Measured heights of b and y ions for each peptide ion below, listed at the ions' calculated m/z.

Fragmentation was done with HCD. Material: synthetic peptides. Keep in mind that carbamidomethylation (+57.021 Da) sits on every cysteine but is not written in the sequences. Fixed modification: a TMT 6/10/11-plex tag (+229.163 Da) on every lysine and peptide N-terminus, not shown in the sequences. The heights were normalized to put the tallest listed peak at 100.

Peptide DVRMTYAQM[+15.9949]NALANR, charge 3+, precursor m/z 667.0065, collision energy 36
345.197  100.00 b1 | 175.119  74.17 y1 | 597.811  64.50 b8²⁺ | 658.363  51.61 y6 | 300.687  35.47 b3²⁺ | 533.781  35.47 b7²⁺ | 360.199  29.03 y3 | 473.283  29.03 y4 |
544.320  25.81 y5 | 498.263  19.36 b6²⁺ | 728.350  19.36 b10²⁺ | 416.731  16.13 b5²⁺ | 763.868  16.13 b11²⁺ | 289.162  12.90 y2 | 444.266  12.90 b2 | 671.328  12.90 b9²⁺ |
827.911  9.68 y14²⁺ | 820.410  6.45 b12²⁺ | 366.207  3.23 b4²⁺ | 805.398  3.23 y7 | 1066.555  3.23 b7

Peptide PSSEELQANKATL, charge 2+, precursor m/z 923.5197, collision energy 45
759.372  100.00 b5 | 630.330  50.98 b4 | 1000.515  34.01 b7 | 414.255  31.01 b2 | 872.456  31.01 b6 | 501.287  25.00 b3 | 661.445  12.00 y4 | 775.488  10.00 y5 |
1071.552  10.00 b8 | 1185.595  9.00 b9 | 846.525  8.00 y6 | 771.930  5.00 b10²⁺ | 974.583  4.00 y7 | 327.223  3.00 b1

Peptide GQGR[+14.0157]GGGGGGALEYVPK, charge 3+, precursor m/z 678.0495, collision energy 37
473.328  100.00 y2 | 649.344  68.02 b13²⁺ | 730.876  28.00 b14²⁺ | 584.823  16.00 b12²⁺ | 528.281  15.00 b11²⁺ | 376.276  12.00 y1 | 237.168  10.00 y2²⁺ | 780.410  10.00 b15²⁺ |
572.397  9.00 y3 | 735.460  6.00 y4 | 492.762  4.00 b10²⁺ | 1297.681  4.00 b13 | 864.503  3.00 y5 | 1055.554  2.00 b11 | 1460.744  2.00 b14 | 1559.813  2.00 b15 |
287.192  1.00 b1 | 321.698  1.00 b4²⁺ | 415.250  1.00 b2

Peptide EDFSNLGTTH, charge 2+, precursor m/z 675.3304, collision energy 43
156.077  100.00 y1 | 474.240  68.99 b2 | 822.383  66.99 b5 | 708.340  31.01 b4 | 621.308  30.00 b3 | 257.124  16.00 y2 | 359.213  13.00 b1 | 992.489  11.00 b7 |
935.467  10.00 b6 | 415.194  3.00 y4 | 358.172  2.00 y3

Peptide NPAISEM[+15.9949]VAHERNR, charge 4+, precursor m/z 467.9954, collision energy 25
622.794  100.00 y10²⁺ | 512.303  60.99 b3 | 344.213  58.98 b1 | 679.336  58.01 y11²⁺ | 579.278  18.01 y9²⁺ | 514.756  16.00 y8²⁺ | 625.387  14.00 b4 | 415.532  13.00 y10³⁺ |
441.239  7.00 y7²⁺ | 453.226  6.00 y11³⁺ | 391.704  5.00 y6²⁺ | 648.334  4.00 b10²⁺ | 712.419  3.00 b5 | 175.119  1.00 y1 | 356.186  1.00 y5²⁺ | 445.263  1.00 y3 |
714.854  1.00 y12²⁺

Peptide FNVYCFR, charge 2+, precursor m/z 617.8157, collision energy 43
491.282  100.00 b2 | 590.350  68.99 b3 | 175.119  68.02 y1 | 377.239  33.01 b1 | 322.187  18.99 y2 | 753.413  18.99 b4 | 645.281  11.00 y4 | 482.218  10.00 y3 |
858.393  10.00 y6 | 744.350  7.00 y5 | 913.444  3.00 b5

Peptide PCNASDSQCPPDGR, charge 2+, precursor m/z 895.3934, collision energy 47
232.140  100.00 y2 | 541.273  22.00 y5 | 874.393  21.00 b6 | 601.297  18.01 b3 | 916.394  17.00 y8 | 175.119  14.00 y1 | 487.254  10.00 b2 | 672.334  10.00 b4 |
759.366  7.00 b5 | 701.304  5.00 y6 | 961.425  5.00 b7 | 1089.483  5.00 b8